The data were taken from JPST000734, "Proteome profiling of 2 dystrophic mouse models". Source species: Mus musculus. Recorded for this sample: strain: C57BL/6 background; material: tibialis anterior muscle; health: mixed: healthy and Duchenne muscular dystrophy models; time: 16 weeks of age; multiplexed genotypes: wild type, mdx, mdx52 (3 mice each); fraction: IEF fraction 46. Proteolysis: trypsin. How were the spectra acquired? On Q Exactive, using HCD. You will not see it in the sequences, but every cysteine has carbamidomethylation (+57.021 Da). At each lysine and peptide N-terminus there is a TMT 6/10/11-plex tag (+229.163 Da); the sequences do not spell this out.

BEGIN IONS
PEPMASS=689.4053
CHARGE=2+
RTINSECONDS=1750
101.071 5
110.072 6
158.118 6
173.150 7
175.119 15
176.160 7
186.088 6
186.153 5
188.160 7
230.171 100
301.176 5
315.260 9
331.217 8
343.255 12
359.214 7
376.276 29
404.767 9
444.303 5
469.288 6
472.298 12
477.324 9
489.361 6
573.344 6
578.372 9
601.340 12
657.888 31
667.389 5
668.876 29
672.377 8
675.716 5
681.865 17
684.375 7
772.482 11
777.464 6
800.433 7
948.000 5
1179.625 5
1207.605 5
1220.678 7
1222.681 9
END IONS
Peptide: LEEAQTTK 99%
Formula: C54[13C]8H106N12[15N]2O20 | Calculated monoisotopic mass: 1376.7917 Da | Matched intensity: 49% | Backbone bonds with an ion: 7 of 7 | Observed mass: 1376.796 Da
Fragment annotation:
- 230.17: intact tag
- 376.28: y1
- 343.26: b1
- 601.34: b3
- 472.30: b2
- 578.37: y3
- 477.32: y2
- 315.26: a1
- 672.38: b4
- 800.43: b5
- 777.46: y5
- 573.34: a3
- 444.30: a2
- 101.07: immonium Q